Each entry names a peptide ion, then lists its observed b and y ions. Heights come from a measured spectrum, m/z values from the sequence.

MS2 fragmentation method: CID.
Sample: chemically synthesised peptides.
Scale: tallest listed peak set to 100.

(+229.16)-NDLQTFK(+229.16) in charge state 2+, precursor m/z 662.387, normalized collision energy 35
[459.240,100] <b2>;
[865.534,76] <y5>;
[624.392,32] <y3>;
[376.276,27] <y1>;
[700.383,27] <b4>;
[752.450,25] <y4>;
[572.324,23] <b3>;
[523.344,22] <y2>;
[980.561,15] <y6>;
[344.213,13] <b1>;
[801.430,13] <b5>;
[948.499,12] <b6>

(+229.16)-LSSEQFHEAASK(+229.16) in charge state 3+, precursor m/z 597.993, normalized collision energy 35
[529.777,100] <b7++>;
[605.382,62] <y4>;
[629.817,56] <b9++>;
[534.345,55] <y3>;
[734.425,52] <y5>;
[921.488,52] <b6>;
[463.308,50] <y2>;
[376.276,32] <y1>;
[665.335,29] <b10++>;
[774.419,25] <b5>;
[436.245,22] <y6++>;
[646.361,14] <b4>;
[708.852,14] <b11++>;
[267.676,6] <y3++>;
[871.484,6] <y6>;
[573.809,5] <y8++>;
[725.362,5] <y11++>;
[517.318,4] <b3>;
[343.254,3] <b1>;
[430.286,3] <b2>;
[638.330,2] <y9++>;
[681.846,2] <y10++>;
[1058.547,1] <b7>

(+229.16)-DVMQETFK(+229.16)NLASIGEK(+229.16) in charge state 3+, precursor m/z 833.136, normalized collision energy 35
[776.416,100] <b9++>;
[868.476,69] <b11++>;
[762.456,63] <y5>;
[562.340,59] <y3>;
[1061.566,43] <b15++>;
[719.394,35] <b8++>;
[376.276,30] <y1>;
[675.424,28] <y4>;
[1027.571,28] <y14++>;
[1077.106,28] <y15++>;
[345.197,26] <b1>;
[703.365,26] <b4>;
[911.992,24] <b12++>;
[898.022,20] <y12++>;
[1060.620,20] <y8>;
[444.266,19] <b2>;
[782.977,19] <y10++>;
[962.051,19] <y13++>;
[575.306,17] <b3>;
[946.577,17] <y7>;
[968.534,17] <b13++>;
[997.045,15] <b14++>;
[933.455,11] <b6>;
[709.443,9] <y9++>;
[505.318,7] <y2>;
[1080.523,6] <b7>;
[832.958,4] <b10++>;
[1437.781,4] <b8>;
[1417.878,2] <y9>;
[1665.994,2] <y11>

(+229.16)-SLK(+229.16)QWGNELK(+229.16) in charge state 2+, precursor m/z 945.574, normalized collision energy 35
[787.544,100] <b3>;
[789.467,78] <y5>;
[1401.789,69] <b8>;
[915.603,67] <b4>;
[975.546,62] <y6>;
[489.360,59] <y2>;
[376.276,53] <y1>;
[1514.873,45] <b9>;
[701.398,43] <b8++>;
[1101.682,38] <b5>;
[1103.605,36] <y7>;
[730.935,28] <y8++>;
[1272.746,22] <b7>;
[732.445,20] <y4>;
[757.940,20] <b9++>;
[1460.863,20] <y8>;
[1158.703,19] <b6>;
[618.402,14] <y3>;
[636.877,10] <b7++>;
[1573.947,8] <y9>;
[430.286,6] <b2>;
[317.202,5] <b1>;
[488.277,4] <y6++>;
[551.345,3] <b5++>;
[579.855,2] <b6++>

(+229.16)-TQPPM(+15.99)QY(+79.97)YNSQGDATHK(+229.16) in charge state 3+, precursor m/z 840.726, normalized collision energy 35
[1031.451,100] <y15++>;
[459.276,52] <b2>;
[800.417,20] <b5>;
[982.924,19] <y14++>;
[513.335,18] <y2>;
[376.276,17] <y1>;
[857.468,16] <y6>;
[614.382,13] <y3>;
[685.419,12] <y4>;
[536.783,11] <y8++>;
[1072.558,10] <y8>;
[675.336,8] <y10++>;
[343.213,7] <y4++>;
[331.218,6] <b1>;
[796.851,6] <y11++>;
[928.476,6] <b6>;
[1171.506,6] <b7>;
[429.238,5] <y6++>;
[1448.612,5] <b9>;
[257.171,4] <y2++>;
[493.267,4] <y7++>;
[593.804,4] <y9++>;
[985.526,4] <y7>;
[1186.601,4] <y9>;
[1334.569,4] <b8>;
[307.695,2] <y3++>;
[556.329,2] <b3>;
[934.398,2] <y13++>;
[1349.665,2] <y10>;
[1835.751,2] <b13>;
[653.382,1] <b4>

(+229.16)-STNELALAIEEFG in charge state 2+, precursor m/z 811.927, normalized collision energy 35
[774.419,100] <b5>;
[1142.662,24] <b9>;
[1029.578,21] <b8>;
[958.541,20] <b7>;
[845.457,9] <b6>;
[665.314,7] <y6>;
[481.193,6] <y4>;
[594.277,6] <y5>;
[778.398,5] <y7>;
[1271.704,3] <b10>;
[849.435,2] <y8>;
[661.335,1] <b4>;
[1400.747,1] <b11>

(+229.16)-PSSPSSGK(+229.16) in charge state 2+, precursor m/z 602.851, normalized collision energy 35
[704.414,100] <y5>;
[501.287,55] <b3>;
[414.255,27] <b2>;
[791.446,23] <y6>;
[376.276,16] <y1>;
[433.297,12] <y2>;
[685.372,12] <b5>;
[878.478,12] <y7>;
[520.329,8] <y3>;
[772.404,8] <b6>;
[829.425,7] <b7>;
[439.743,3] <y7++>;
[607.361,2] <y4>;
[304.184,1] <y4++>;
[352.711,1] <y5++>;
[396.227,1] <y6++>

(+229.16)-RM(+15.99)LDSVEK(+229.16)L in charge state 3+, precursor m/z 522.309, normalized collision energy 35
[381.212,100] <b4++>;
[804.503,78] <y5>;
[489.360,22] <y2>;
[618.402,22] <y3>

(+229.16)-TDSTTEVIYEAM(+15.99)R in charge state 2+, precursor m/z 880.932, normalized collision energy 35
[446.245,100] <b2>;
[1315.620,100] <y11>;
[864.415,50] <b6>;
[963.483,50] <b7>;
[1076.567,50] <b8>;
[1368.673,50] <b10>

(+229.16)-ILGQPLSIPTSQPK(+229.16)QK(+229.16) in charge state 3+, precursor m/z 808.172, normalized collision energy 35
[686.422,100] <y8++>;
[641.418,84] <b4>;
[958.645,62] <y4>;
[1371.836,56] <y8>;
[891.548,44] <y12++>;
[479.826,38] <y4++>;
[456.338,35] <b2>;
[587.371,35] <y6++>;
[1051.671,35] <b8>;
[960.090,34] <b14++>;
[343.254,26] <b1>;
[984.088,24] <y14++>;
[938.587,23] <b7>;
[786.480,18] <y10++>;
[504.334,17] <y2>;
[1040.630,15] <y15++>;
[513.360,13] <b3>;
[851.555,11] <b6>;
[742.964,10] <y9++>;
[1024.119,10] <b15++>;
[1173.736,9] <y6>;
[376.276,8] <y1>;
[543.855,5] <y5++>;
[1086.703,5] <y5>;
[1249.772,5] <b10>;
[1464.862,5] <b12>;
[861.592,4] <y3>;
[1274.783,4] <y7>;
[843.022,3] <y11++>;
[1571.952,3] <y10>;
[637.895,2] <y7++>;
[738.471,2] <b5>;
[1484.920,2] <y9>;
[955.577,1] <y13++>;
[1336.804,1] <b11>;
[1782.089,1] <y12>

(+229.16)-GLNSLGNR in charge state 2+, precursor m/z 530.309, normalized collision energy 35
[546.299,100] <y5>;
[714.435,72] <b5>;
[885.499,71] <b7>;
[601.351,53] <b4>;
[514.319,49] <b3>;
[771.456,38] <b6>;
[175.119,37] <y1>;
[400.276,29] <b2>;
[230.137,28] <y4++>;
[660.342,22] <y6>;
[287.192,15] <b1>;
[459.267,15] <y4>;
[773.426,14] <y7>;
[346.183,7] <y3>;
[273.653,3] <y5++>;
[289.162,3] <y2>;
[387.217,3] <y7++>

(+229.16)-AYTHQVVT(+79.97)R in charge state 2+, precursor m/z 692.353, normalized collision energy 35
[1028.573,100] <b7>;
[565.318,58] <b3>;
[830.436,50] <b5>;
[929.504,45] <b6>;
[464.271,40] <b2>;
[514.790,38] <b7++>;
[301.207,28] <b1>;
[465.256,28] <b6++>;
[702.377,24] <b4>;
[554.270,22] <y4>;
[1083.498,20] <y8>;
[415.722,17] <b5++>;
[819.387,17] <y6>;
[920.435,14] <y7>;
[356.133,11] <y2>;
[455.201,11] <y3>;
[1209.587,7] <b8>;
[341.668,6] <y5++>;
[351.692,6] <b4++>;
[542.253,4] <y8++>;
[605.297,4] <b8++>;
[460.721,3] <y7++>;
[410.197,1] <y6++>

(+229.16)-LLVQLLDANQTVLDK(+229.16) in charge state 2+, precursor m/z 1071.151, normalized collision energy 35
[1024.660,100] <b7>;
[1117.641,83] <y8>;
[796.549,52] <b5>;
[683.465,48] <b4>;
[1232.668,45] <y9>;
[376.276,39] <y1>;
[909.633,36] <b6>;
[1345.752,36] <y10>;
[555.407,33] <b3>;
[1766.026,29] <b14>;
[456.338,27] <b2>;
[1046.604,24] <y7>;
[604.387,23] <y3>;
[1458.837,23] <y11>;
[1586.895,17] <y12>;
[804.503,16] <y5>;
[343.254,13] <b1>;
[1095.698,13] <b8>;
[491.303,11] <y2>;
[703.455,11] <y4>;
[1209.740,11] <b9>;
[1337.799,11] <b10>;
[1685.964,10] <y13>;
[932.561,9] <y6>;
[1650.999,8] <b13>;
[1799.048,8] <y14>;
[1438.847,5] <b11>;
[1537.915,5] <b12>